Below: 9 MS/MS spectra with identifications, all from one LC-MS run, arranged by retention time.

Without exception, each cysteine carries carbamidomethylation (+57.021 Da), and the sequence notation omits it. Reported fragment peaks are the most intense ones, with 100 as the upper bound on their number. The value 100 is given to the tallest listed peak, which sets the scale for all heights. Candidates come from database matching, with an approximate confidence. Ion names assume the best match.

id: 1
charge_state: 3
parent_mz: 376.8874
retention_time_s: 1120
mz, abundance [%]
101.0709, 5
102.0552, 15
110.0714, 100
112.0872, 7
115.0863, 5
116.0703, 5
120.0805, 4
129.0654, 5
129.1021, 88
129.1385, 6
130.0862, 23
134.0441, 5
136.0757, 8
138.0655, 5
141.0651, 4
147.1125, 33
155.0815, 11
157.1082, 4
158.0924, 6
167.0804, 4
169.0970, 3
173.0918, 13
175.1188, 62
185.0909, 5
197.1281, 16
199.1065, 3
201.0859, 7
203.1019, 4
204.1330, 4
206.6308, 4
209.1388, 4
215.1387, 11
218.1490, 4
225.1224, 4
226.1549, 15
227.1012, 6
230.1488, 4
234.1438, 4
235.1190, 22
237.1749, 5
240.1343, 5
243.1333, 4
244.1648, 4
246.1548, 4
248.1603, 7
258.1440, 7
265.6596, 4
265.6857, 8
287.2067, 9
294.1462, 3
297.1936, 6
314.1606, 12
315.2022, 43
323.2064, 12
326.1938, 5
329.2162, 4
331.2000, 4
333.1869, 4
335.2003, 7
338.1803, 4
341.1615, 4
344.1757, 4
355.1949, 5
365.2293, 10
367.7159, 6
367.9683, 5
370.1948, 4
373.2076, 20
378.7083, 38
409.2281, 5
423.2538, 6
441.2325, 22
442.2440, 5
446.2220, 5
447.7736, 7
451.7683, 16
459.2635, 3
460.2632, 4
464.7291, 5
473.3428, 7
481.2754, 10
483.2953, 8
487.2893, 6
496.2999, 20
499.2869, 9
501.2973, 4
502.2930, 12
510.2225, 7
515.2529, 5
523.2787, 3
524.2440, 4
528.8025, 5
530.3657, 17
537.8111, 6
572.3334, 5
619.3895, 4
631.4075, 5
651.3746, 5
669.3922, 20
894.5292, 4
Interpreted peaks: y1 +K (147.1125), y3 +PE (373.2076), y4 +K (501.2973), y5 +A (572.3334), y6 +P (669.3922), y6(2+) (335.2003), y8 +PK (894.5292), y8(2+) (447.7736), y9(2+) +P (496.2999), y9(3+) (331.2000), b2 +HP (235.1190), b4 +PK (460.2632), y1-18 (129.1021), y1-17 (130.0862), y2-18 (258.1440), y3-18 (355.1949), y4-18 (483.2953), y6-18 (651.3746), y6-18(2+) (326.1938), y9-18(2+) (487.2893), b3-18 (314.1606), int(KPA) (297.1936), int(PPK) (323.2064), int(PPKPAK) (619.3895), imm E (102.0552), imm H (110.0714)
Assignment: HPPKPAKPEK - 99%

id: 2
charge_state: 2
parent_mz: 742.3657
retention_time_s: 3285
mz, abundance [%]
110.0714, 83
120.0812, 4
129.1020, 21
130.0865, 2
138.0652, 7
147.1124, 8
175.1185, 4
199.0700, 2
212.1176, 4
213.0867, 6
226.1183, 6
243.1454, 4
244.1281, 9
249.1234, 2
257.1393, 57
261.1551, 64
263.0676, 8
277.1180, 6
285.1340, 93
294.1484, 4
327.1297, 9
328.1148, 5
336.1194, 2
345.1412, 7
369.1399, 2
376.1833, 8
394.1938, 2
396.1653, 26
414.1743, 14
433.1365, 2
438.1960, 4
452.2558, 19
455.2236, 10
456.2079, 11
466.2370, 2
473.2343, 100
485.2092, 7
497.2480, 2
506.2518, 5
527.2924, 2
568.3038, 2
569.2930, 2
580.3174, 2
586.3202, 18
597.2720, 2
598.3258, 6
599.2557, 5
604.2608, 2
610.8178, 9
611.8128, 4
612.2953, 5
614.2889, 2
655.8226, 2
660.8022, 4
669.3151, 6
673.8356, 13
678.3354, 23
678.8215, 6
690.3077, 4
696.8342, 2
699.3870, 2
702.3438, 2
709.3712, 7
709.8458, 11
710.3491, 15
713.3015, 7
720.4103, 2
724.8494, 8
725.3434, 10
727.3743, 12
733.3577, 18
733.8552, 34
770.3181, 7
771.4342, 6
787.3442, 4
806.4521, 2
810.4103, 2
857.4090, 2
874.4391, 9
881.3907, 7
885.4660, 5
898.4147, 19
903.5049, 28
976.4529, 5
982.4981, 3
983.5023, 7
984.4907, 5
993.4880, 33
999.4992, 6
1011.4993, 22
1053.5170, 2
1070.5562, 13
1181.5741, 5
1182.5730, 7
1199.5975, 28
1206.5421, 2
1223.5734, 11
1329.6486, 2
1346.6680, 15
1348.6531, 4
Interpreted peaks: y1 +K (147.1124), y2 +N (261.1551), y3 +D (376.1833), y4 +P (473.2343), y5 +L (586.3202), y7 +GK (771.4342), y10 +ANN (1070.5562), y11 +E (1199.5975), y12 +F (1346.6680), y12(2+) (673.8356), b2 +HF (285.1340), b3 +E (414.1743), b4 +A (485.2092), b5 +N (599.2557), b6 +N (713.3015), b7 +G (770.3181), b8 +K (898.4147), b9 +L (1011.4993), b9(2+) (506.2518), b11 +PD (1223.5734), b11(2+) (612.2953), b12(2+) +N (669.3151), y1-18 (129.1020), y1-17 (130.0865), y2-18 (243.1454), y2-17 (244.1281), y4-18 (455.2236), y4-17 (456.2079), y5-18 (568.3038), y5-17 (569.2930), y9-17 (982.4981), y11-17 (1182.5730), y12-17 (1329.6486), b3-18 (396.1653), b8-17 (881.3907), b9-18 (993.4880), b9-18(2+) (497.2480), b11-17 (1206.5421), b12-17(2+) (660.8022), a2 (257.1393), a9 (983.5023), parent-18(2+) (733.3577), parent-17(2+) (733.8552), int(PD) (213.0867), int(FE-28) (249.1234), int(FE) (277.1180), int(PDN) (327.1297), imm H (110.0714), imm F (120.0812)
Assignment: HFEANNGKLPDNK - 99%

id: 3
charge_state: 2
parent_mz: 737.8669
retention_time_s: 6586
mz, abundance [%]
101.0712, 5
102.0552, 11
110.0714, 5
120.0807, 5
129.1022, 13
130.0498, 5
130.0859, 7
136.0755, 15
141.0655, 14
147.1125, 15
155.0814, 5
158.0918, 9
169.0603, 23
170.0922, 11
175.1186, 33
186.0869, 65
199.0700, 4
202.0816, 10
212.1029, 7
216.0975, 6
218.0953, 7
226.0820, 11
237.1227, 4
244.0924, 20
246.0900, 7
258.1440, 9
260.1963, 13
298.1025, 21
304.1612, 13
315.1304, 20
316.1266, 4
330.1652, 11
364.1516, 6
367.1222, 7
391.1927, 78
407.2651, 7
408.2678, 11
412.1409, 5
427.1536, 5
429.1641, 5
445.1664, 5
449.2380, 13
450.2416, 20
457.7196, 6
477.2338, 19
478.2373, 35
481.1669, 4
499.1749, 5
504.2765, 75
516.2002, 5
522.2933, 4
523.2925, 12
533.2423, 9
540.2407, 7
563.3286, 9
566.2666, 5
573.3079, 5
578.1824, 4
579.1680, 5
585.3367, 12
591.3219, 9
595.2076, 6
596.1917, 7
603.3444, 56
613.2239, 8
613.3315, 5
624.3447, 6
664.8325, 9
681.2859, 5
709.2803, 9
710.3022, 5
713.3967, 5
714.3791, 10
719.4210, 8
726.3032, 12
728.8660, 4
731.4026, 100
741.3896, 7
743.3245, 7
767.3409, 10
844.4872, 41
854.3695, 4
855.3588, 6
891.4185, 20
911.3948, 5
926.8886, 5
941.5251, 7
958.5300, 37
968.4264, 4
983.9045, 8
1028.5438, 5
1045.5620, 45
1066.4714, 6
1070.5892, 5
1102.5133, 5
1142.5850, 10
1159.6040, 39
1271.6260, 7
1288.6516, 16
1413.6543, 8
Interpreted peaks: y1 +R (175.1186), y2 +E (304.1612), y3 +S (391.1927), y4 +L (504.2765), y5 +V (603.3444), y6 +Q (731.4026), y7 +I (844.4872), y8 +N (958.5300), y9 +S (1045.5620), y10 +N (1159.6040), y11 +E (1288.6516), b2 +AN (186.0869), b3 +E (315.1304), b5 +NS (516.2002), b7 +NI (743.3245), y5-18 (585.3367), y6-18 (713.3967), y6-17 (714.3791), y9-17 (1028.5438), y10-17 (1142.5850), y11-17 (1271.6260), b2-17 (169.0603), b3-17 (298.1025), b4-17 (412.1409), b5-17 (499.1749), b6-17 (613.2239), b7-17 (726.3032), b8-17 (854.3695), a2 (158.0918), int(NS) (202.0816), int(NE-28) (216.0975), int(NE-18) (226.0820), int(NE) (244.0924), int(NSN) (316.1266), int(LSE) (330.1652), int(NENS) (445.1664), imm Q (101.0712), imm E (102.0552)
Assignment: ANENSNIQVLSER via the M+1 peak - 90%

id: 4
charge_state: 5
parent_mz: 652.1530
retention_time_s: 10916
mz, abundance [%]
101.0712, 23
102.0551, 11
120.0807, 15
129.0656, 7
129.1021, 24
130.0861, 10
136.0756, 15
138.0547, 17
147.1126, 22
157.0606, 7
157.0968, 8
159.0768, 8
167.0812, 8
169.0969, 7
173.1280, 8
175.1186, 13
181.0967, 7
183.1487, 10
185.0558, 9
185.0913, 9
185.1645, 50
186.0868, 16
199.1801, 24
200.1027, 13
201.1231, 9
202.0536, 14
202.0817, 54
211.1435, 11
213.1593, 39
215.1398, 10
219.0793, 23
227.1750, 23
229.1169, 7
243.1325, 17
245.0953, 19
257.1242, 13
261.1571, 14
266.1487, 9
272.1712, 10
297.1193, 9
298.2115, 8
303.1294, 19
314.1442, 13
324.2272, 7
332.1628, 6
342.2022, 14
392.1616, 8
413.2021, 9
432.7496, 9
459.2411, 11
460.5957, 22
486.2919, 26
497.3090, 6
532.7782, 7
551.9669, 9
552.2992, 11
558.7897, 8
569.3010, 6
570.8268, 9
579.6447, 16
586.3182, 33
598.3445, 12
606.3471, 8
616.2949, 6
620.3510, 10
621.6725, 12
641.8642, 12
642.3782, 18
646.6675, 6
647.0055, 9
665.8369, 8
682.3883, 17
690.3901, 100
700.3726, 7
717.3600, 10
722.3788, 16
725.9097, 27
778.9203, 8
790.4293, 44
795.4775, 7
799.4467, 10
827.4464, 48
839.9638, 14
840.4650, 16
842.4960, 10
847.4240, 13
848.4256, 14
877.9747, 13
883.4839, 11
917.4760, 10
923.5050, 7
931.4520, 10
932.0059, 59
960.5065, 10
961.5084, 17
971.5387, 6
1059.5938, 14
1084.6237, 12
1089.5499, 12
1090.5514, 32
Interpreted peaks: y1 +R (175.1186), y10(2+) (570.8268), y11(2+) +A (606.3471), y12(2+) +A (641.8642), y13(2+) +P (690.3901), y13(3+) (460.5957), y14(2+) +A (725.9097), y16(2+) +VE (839.9638), y17(2+) +S (883.4839), y18(2+) +P (932.0059), y18(3+) (621.6725), b2 +IL (227.1750), b3 +A (298.2115), b5 +AQ (497.3090), b7 +GQ (682.3883), b8 +L (795.4775), a2 (199.1801), int(GGA) (186.0868), int(AQG) (257.1242), int(QGQ) (314.1442), int(PSVE) (413.2021), imm Q (101.0712), imm E (102.0551), y16(2+) iso1 (840.4650)
Assignment: ILAAQGQLSAQGGAQPSVEAPAAPRPTATQLTR - 90%

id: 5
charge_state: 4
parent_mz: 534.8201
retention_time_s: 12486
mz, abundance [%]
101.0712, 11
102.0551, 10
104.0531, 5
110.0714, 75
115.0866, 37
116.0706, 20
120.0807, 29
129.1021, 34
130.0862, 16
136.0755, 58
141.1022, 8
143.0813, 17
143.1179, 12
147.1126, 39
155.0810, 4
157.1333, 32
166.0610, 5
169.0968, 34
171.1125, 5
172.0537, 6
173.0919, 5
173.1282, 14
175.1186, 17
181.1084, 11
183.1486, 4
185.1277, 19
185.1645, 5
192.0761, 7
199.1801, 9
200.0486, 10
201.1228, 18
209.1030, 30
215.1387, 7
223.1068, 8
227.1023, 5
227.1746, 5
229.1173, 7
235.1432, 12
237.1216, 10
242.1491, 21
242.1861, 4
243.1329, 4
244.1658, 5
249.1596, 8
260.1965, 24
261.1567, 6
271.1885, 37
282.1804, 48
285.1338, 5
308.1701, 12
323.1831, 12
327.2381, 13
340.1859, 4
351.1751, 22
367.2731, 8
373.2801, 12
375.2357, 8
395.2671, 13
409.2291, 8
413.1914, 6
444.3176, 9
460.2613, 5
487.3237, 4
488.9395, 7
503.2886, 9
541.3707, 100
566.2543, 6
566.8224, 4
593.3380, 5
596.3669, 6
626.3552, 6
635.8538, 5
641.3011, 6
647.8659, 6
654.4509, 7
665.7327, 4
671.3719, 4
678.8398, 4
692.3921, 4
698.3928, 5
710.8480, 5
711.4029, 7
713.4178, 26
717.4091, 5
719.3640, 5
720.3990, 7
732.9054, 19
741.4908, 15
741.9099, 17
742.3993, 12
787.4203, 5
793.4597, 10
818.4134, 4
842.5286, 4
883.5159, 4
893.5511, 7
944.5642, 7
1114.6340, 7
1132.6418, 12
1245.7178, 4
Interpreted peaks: y1 +K (147.1126), y2 +L (260.1965), y3 +I (373.2801), y4 +A (444.3176), y5 +P (541.3707), y5(2+) (271.1885), y6 +I (654.4509), y7 +S (741.4908), y8 +T (842.5286), y17(2+) (893.5511), b1 +(+43.01)-V (143.0813), b3 +AH (351.1751), b6 +PIR (717.4091), b12(2+) (647.8659), b13(2+) +T (698.3928), b14(2+) +S (741.9099), b18(3+) (626.3552), y1-18 (129.1021), y1-17 (130.0862), y2-18 (242.1861), b14-18(2+) (732.9054), a1 (115.0866), a3 (323.1831), int(IPA) (282.1804), int(IPAI) (395.2671), imm H (110.0714)
Assignment: (+43.01)-VAHPIRPKPPSATSIPAILK - 99%

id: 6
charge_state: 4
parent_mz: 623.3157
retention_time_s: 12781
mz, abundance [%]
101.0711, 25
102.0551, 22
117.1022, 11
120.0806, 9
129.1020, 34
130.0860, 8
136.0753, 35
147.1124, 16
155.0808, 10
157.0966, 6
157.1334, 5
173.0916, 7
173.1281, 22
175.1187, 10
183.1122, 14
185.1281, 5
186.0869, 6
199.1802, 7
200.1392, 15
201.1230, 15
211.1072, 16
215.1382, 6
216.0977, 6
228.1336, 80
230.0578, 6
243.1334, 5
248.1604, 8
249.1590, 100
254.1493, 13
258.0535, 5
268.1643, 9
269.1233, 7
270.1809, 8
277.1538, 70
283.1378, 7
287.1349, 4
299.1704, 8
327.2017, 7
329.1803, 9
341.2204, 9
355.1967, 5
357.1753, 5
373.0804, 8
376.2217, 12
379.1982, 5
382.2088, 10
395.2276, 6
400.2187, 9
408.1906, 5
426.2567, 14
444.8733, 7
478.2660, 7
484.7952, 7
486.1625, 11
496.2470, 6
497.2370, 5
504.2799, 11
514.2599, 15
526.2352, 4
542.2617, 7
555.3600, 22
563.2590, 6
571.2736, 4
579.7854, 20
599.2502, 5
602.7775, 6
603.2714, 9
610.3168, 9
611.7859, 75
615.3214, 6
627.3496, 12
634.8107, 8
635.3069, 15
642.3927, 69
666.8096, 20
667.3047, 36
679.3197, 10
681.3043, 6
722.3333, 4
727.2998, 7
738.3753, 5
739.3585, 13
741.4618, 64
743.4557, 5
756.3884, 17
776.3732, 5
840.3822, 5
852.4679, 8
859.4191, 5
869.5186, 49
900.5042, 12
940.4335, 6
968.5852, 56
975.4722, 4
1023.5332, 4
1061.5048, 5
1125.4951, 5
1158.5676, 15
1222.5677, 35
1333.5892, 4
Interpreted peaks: y1 +K (147.1124), y2 +T (248.1604), y3 +F (395.2276), y4 +M(+15.99) (542.2617), y5 +H (679.3197), y7 +NF (940.4335), y9(2+) +GQ (563.2590), y10 +P (1222.5677), y10(2+) (611.7859), y10(3+) (408.1906), b2 +LN (228.1336), b3 +A (299.1704), b4 +T (400.2187), b5 +N (514.2599), b6 +I (627.3496), b7 +E (756.3884), y1-18 (129.1020), y1-17 (130.0860), y4-64 (478.2660), y5-64 (615.3214), y8-17(2+) (526.2352), y10-64 (1158.5676), y10-64(2+) (579.7854), y10-18(2+) (602.7775), y10-17(2+) (603.2714), y11-17 (1333.5892), y11-18(2+) (666.8096), y11-17(2+) (667.3047), y15-17(2+) (859.4191), b2-17 (211.1072), b4-18 (382.2088), b5-18 (496.2470), b5-17 (497.2370), b6-17 (610.3168), b7-18 (738.3753), b7-17 (739.3585), b10-18 (1023.5332), a2 (200.1392), int(NAT-18) (269.1233), int(QPG) (283.1378), int(NAT) (287.1349), int(TNI) (329.1803), int(NIE) (357.1753), int(PGQNFH) (681.3043), imm Q (101.0711), imm E (102.0551), imm F (120.0806)
Assignment: LNATNIELATVQPGQNFHM(+15.99)FTK - 99%

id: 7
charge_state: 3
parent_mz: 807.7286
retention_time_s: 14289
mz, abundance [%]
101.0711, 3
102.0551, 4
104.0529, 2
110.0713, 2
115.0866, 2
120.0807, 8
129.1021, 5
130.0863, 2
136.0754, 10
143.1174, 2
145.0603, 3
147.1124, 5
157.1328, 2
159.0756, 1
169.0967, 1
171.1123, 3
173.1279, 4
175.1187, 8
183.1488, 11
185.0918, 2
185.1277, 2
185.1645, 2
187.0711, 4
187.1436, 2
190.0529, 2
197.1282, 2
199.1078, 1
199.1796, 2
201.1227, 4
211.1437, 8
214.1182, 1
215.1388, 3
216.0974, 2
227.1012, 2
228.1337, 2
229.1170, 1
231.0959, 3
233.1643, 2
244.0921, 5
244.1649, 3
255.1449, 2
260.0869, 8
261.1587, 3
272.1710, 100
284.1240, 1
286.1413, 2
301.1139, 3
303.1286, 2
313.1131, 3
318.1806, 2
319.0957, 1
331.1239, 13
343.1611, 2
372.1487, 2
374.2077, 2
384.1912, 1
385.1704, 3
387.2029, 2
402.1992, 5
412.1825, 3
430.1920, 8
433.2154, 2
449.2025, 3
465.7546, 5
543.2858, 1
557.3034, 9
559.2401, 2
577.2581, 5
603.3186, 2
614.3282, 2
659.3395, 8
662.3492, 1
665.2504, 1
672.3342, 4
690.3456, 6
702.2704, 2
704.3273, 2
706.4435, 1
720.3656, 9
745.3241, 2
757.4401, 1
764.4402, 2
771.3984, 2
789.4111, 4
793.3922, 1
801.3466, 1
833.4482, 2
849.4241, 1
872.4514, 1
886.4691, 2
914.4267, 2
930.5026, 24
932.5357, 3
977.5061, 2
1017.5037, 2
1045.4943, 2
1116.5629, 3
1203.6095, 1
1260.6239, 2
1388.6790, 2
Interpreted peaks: y1 +R (175.1187), y2 +P (272.1710), y5 +GLD (557.3034), y6 +Y (720.3656), y7 +L (833.4482), y8 +P (930.5026), y8(2+) (465.7546), y10 +GE (1116.5629), y12 +GS (1260.6239), y14 +GA (1388.6790), b2 +SG (145.0603), b3 +D (260.0869), b4 +A (331.1239), b5 +V (430.1920), b6 +F (577.2581), b7 +L (690.3456), b8 +V (789.4111), y2-17 (255.1449), b4-18 (313.1131), b5-18 (412.1825), b7-18 (672.3342), b8-18 (771.3984), a4 (303.1286), a5 (402.1992), a7 (662.3492), int(AV-28) (143.1174), int(DA-28) (159.0756), int(AV) (171.1123), int(PL-28) (183.1488), int(DA) (187.0711), int(EP-28) (199.1078), int(LD-28) (201.1227), int(PL) (211.1437), int(VN) (214.1182), int(AGS) (216.0974), int(EP) (227.1012), int(LD) (229.1170), int(FL-28) (233.1643), int(NE) (244.0921), int(FL) (261.1587), int(GEP) (284.1240), int(DAV) (286.1413), int(NEG) (301.1139), int(AVF) (318.1806), int(VNE) (343.1611), int(NEGA) (372.1487), int(PLY) (374.2077), int(YGLD) (449.2025), int(PLYGLD) (659.3395), imm E (102.0551), imm F (120.0807), imm Y (136.0754)
Assignment: SGDAVFLVNEGAGSGEPLYGLDPR via the M+1 peak - 90%

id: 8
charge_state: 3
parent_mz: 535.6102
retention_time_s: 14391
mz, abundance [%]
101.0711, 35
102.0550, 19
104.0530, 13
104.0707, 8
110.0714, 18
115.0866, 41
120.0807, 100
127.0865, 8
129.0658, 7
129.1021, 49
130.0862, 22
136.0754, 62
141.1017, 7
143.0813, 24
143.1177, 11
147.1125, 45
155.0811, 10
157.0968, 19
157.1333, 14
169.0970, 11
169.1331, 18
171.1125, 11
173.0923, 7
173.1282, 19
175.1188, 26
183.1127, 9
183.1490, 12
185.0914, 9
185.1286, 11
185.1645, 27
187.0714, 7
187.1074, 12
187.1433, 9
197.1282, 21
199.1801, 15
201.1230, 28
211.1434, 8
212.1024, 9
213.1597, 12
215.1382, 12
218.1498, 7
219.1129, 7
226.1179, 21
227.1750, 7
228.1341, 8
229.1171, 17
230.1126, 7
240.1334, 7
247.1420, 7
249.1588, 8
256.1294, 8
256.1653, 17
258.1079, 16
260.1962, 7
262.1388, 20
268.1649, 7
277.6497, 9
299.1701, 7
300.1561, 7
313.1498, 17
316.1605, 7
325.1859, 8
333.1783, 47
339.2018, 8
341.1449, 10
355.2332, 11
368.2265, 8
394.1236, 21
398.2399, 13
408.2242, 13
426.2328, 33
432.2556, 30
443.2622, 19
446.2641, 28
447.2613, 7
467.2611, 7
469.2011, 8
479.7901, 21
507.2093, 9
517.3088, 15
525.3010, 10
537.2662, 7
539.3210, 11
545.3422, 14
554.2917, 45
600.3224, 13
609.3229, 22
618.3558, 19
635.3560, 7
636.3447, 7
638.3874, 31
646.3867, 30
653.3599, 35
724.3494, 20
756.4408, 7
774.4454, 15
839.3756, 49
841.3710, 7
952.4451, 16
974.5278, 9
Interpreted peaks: y1 +K (147.1125), y2 +D (262.1388), y3 +A (333.1783), y4 +L (446.2641), y5 +Y (609.3229), y6 +D (724.3494), y7 +N(+0.98) (839.3756), b2 +SP (185.0914), b3 +A (256.1294), b4 +G (313.1498), b5 +L (426.2328), b6 +Q (554.2917), b7 +V (653.3599), y1-18 (129.1021), y1-17 (130.0862), b5-18 (408.2242), b6-17 (537.2662), a2 (157.0968), a3 (228.1341), a5 (398.2399), int(PAG) (226.1179), int(GLQ) (299.1701), int(LAD) (300.1561), int(PAGL) (339.2018), int(N(+0.98)DY) (394.1236), int(PAGLQ) (467.2611), int(LN(+0.98)DY) (507.2093), imm Q (101.0711), imm Y (136.0754)
Assignment: SPAGLQVLN(+0.98)DYLADK - 99%

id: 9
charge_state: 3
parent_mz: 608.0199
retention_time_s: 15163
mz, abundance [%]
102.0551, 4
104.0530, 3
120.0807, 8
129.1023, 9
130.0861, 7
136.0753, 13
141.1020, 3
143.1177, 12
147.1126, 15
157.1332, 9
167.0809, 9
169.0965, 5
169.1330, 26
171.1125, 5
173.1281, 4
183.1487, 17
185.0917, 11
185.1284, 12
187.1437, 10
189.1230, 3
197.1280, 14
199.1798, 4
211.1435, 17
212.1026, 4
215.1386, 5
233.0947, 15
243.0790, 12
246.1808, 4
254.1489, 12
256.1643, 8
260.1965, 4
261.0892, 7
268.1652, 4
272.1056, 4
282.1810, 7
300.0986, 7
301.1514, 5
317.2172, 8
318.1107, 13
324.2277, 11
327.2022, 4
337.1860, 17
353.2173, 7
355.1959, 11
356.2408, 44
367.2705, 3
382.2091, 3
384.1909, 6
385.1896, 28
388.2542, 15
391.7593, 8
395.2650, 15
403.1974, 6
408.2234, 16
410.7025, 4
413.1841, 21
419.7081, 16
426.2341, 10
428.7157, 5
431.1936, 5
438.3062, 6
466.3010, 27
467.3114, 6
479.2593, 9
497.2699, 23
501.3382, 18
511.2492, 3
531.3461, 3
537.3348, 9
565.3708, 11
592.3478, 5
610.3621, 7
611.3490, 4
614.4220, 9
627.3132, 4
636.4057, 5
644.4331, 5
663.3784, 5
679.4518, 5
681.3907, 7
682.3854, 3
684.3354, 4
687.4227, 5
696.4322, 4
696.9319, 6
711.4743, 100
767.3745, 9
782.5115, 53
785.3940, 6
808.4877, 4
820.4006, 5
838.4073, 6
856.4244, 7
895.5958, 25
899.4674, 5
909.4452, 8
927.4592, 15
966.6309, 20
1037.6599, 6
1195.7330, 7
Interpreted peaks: y1 +K (147.1126), y2 +V (246.1808), y3 +A (317.2172), y4 +A (388.2542), y5 +I (501.3382), y6 +I (614.4220), y7 +P (711.4743), y7(2+) (356.2408), y8 +A (782.5115), y8(2+) (391.7593), y9 +I (895.5958), y10 +A (966.6309), y11 +A (1037.6599), y13 +GT (1195.7330), y15(2+) +PV (696.4322), b2 +EM (261.0892), b3 +G (318.1107), b4 +L (431.1936), b6 +PV (627.3132), b7 +G (684.3354), b9 +TA (856.4244), b10 +A (927.4592), y1-18 (129.1023), y1-17 (130.0861), y15-18(2+) (687.4227), b2-18 (243.0790), b3-18 (300.0986), b4-18 (413.1841), b8-18 (767.3745), b9-18 (838.4073), b10-18 (909.4452), a1 (102.0551), a2 (233.0947), a4 (403.1974), a10 (899.4674), int(AP-28) (141.1020), int(GL-28) (143.1177), int(AI-28) (157.1332), int(AP) (169.0965), int(PV-28) (169.1330), int(GL) (171.1125), int(LP-28) (183.1487), int(AI) (185.1284), int(PV) (197.1280), int(LP) (211.1435), int(PVG) (254.1489), int(AAI) (256.1643), int(GLP) (268.1652), int(IAP) (282.1810), int(GTAA) (301.1514), int(PII) (324.2277), int(AAIA) (327.2022), int(AIAP) (353.2173), int(PVGT) (355.1959), int(IAPI) (395.2650), int(PVGTA) (426.2341), int(PIIAA) (466.3010), int(PVGTAA) (497.2699), int(PIIAAV) (565.3708), imm M (104.0530), y15(2+) iso1 (696.9319)
Assignment: EMGLPVGTAAIAPIIAAVK - 99%

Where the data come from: Sample species: Homo sapiens. The sample: material: cell line; strain: TYKNUCP. Proteins were subjected to digestion with trypsin. Fragmentation technique: HCD.